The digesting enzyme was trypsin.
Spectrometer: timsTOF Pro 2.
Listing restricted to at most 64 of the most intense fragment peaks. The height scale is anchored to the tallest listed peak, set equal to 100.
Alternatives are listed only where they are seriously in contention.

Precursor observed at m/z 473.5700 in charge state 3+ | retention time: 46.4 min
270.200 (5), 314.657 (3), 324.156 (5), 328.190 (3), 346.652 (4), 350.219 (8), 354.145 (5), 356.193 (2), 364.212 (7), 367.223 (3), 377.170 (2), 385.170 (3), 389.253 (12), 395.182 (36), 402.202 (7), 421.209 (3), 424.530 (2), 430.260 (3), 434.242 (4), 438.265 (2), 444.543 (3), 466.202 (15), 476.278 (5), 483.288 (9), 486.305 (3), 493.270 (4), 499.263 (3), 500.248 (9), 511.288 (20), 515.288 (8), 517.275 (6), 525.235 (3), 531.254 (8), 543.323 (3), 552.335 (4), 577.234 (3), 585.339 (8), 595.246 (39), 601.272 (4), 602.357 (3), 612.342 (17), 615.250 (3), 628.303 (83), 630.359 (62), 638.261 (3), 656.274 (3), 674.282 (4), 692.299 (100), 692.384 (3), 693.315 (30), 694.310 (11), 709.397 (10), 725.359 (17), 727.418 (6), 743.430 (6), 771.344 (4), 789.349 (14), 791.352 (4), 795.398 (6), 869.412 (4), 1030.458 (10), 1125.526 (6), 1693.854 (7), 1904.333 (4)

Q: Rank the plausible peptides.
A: FKIPGSPPESM[Oxidation]GR
Reliability: 0.99

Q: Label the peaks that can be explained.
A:
692.30,y6
628.30,y6-CH4SO
630.36,b6
595.25,y5
395.18,y7(2+)
612.34,b6-H2O
725.36,y7-CH4SO
466.20,y4
789.35,y7
389.25,b3
1030.46,y10
709.40,b7-H2O
364.21,b7(2+)
727.42,b7
1125.53,y11-H2O
324.16,int PPE
771.34,y7-H2O
869.41,y9-CH4SO
674.28,y6-H2O
346.65,y6(2+)
543.32,b5
577.23,y5-H2O
314.66,y6-CH4SO(2+)
486.31,b4

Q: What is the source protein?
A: Rab GDP dissociation inhibitor beta (GDI2, P50395), residues 56 to 68.

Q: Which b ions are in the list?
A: b3, b4, b5, b6 and b7.

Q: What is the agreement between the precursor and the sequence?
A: Calculated m/z 473.5747 implies an error of -10.0 ppm.